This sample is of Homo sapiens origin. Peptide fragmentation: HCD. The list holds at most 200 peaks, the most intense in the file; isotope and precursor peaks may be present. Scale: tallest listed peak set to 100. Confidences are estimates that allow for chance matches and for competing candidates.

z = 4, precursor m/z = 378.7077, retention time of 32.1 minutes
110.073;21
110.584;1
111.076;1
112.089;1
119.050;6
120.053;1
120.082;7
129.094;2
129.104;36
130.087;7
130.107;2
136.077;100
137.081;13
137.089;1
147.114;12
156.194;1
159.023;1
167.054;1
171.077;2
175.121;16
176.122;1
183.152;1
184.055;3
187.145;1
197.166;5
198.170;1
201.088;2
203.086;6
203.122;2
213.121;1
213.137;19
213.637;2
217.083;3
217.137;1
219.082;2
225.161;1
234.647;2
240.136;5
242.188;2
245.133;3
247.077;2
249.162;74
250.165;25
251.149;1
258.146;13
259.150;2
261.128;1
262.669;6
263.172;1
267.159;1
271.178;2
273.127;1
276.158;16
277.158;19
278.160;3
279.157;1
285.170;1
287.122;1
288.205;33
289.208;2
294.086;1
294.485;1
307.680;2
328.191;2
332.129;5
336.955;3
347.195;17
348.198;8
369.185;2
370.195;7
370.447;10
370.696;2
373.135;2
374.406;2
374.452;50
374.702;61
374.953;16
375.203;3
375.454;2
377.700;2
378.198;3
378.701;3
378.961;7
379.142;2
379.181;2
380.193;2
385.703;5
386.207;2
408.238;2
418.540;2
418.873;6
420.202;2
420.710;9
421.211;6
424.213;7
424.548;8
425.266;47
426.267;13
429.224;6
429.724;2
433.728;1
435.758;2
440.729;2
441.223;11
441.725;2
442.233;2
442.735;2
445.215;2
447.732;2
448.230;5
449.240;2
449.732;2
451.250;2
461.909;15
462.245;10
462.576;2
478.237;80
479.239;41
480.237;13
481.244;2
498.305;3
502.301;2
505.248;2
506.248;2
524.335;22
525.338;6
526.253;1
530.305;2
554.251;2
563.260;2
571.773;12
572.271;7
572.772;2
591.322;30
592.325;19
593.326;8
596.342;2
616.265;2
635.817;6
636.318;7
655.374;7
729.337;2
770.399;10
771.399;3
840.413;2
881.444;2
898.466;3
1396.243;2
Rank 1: KIKDEQDMVHIR
Posterior probability: 99%
PTMs: none
Formula: C64H110N20O20S
Explained intensity: 41%
Cleavages seen: 10 of 11
From protein: NUAK family SNF1-like kinase 1 (NUAK1, O60285)
Location: 90-101
Neutral mass: 1510.802 Da
Order not fixed by the main ion series: D4-E5
Matched peaks: imm(H) 110.07 | imm(H) 13C 111.08 | imm(R-NH3) 112.09 | y(1) 175.12 | y(1) 13C 176.12 | y(3)++ 213.14 | y(3)++ 13C 213.64 | b(2)-NH3 225.16 | b(4)-NH3++ 234.65 | b(2) 242.19 | y(4)++ 262.67 | y(4)++ 13C 263.17 | y(2)-NH3 271.18 | y(2) 288.21 | y(2) 13C 289.21 | b(5)++ 307.68 | y(5)++ 328.19 | int(DEQ) 373.14 | parent-NH3++++ 374.45 | parent-NH3++++ 13C 374.70 | parent-NH3++++ 13C2 374.95 | parent-NH3++++ 13C3 375.20 | y(6)++ 385.70 | y(6)++ 13C 386.21 | y(3)-NH3 408.24 | b(7)-NH3++ 420.71 | b(7)-NH3++ 13C 421.21 | y(10)+++ 424.21 | y(10)+++ 13C 424.55 | y(3) 425.27 | y(3) 13C 426.27 | b(7)++ 429.22 | b(7)++ 13C 429.72 | y(7)-H2O++ 440.73 | y(7)-NH3++ 441.22 | y(7)-NH3++ 13C 441.73 | y(7)++ 449.73 | y(11)+++ 461.91 | y(11)+++ 13C 462.25 | y(11)+++ 13C2 462.58 | y(8)-H2O++ 505.25 | y(4) 524.34 | y(4) 13C 525.34 | y(9)-NH3++ 563.26 | y(9)++ 571.77 | y(9)++ 13C 572.27 | y(9)++ 13C2 572.77 | b(5)-H2O 596.34 | y(10)++ 635.82 | y(10)++ 13C 636.32 | y(5) 655.37 | y(6) 770.40 | y(6) 13C 771.40 | b(7)-NH3 840.41 | y(7)-NH3 881.44 | y(7) 898.47